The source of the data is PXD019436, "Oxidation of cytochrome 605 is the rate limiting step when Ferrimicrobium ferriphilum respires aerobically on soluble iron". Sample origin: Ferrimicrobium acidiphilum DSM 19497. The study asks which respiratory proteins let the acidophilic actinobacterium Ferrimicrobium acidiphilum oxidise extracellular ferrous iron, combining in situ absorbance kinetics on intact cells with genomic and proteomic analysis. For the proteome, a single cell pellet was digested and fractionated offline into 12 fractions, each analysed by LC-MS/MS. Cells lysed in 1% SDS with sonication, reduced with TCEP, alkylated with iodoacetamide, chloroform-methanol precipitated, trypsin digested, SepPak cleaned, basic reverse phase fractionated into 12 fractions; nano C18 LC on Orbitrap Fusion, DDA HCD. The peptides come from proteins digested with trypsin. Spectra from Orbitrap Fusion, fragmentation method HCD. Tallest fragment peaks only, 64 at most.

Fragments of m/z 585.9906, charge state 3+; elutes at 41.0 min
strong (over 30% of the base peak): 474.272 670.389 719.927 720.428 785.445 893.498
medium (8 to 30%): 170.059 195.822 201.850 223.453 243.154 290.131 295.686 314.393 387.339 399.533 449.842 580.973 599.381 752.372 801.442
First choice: WMVLIDAVAQ[Deamidated]SPIRR [possible]
Precursor neutral mass: 1754.950 Da
Peak annotations:
  290.131 a2
  670.389 y12++
  719.927 y13++
  720.428 y13++ 13C
  785.445 y14++